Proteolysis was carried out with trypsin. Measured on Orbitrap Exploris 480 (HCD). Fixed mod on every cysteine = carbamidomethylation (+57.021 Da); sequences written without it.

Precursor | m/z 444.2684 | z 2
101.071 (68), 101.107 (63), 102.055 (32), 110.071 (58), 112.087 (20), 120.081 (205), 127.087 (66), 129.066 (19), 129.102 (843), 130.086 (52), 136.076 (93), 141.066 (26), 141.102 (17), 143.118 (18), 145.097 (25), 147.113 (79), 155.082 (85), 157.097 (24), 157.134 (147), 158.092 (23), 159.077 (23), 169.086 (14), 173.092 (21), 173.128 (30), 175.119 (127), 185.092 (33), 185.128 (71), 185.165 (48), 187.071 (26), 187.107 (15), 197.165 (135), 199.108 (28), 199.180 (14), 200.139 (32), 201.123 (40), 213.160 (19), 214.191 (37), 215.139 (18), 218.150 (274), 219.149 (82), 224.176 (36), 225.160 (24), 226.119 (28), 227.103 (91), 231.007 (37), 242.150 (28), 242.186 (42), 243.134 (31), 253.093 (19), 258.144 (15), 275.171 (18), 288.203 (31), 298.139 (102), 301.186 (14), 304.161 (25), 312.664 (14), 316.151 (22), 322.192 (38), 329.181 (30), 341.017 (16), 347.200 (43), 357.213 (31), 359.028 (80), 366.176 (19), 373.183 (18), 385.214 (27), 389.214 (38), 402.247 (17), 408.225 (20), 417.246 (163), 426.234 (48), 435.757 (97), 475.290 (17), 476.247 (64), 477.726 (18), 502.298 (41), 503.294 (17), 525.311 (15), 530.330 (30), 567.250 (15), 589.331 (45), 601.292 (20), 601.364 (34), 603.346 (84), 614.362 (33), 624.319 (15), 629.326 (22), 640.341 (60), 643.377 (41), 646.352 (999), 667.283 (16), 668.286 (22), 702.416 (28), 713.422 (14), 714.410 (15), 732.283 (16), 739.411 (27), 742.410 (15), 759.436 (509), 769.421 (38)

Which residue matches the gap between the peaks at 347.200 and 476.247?
Taking the difference yields 129.047, in agreement with glutamate (E), residue mass 129.043.

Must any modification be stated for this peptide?
No.

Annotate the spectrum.
| m/z | ion |
|---|---|
| 175.119 | y1 |
| 347.200 | y3 |
| 476.247 | y4 |
| 589.331 | y5 |
| 646.352 | y6 |
| 759.436 | y7 |
| 242.186 | b2 |
| 713.422 | b7 |
| 357.213 | b7²⁺ |
| 158.092 | y1-NH3 |
| 629.326 | y6-NH3 |
| 742.410 | y7-NH3 |
| 224.176 | b2-H2O |
| 225.160 | b2-NH3 |
| 101.107 | a1 |
| 214.191 | a2 |
| 435.757 | prec-NH3²⁺ |
| 102.055 | imm. E |
| 112.087 | imm. R-NH3 |

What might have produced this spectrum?
KIGLETAR, confident, 99%
Probable co-eluting peptide: ADVTLGGGAK [z=2] - y1 147.113, b2 187.071, y2 218.150, y3 275.171, y5 389.214, y6 502.298, y7 603.346, y8 702.416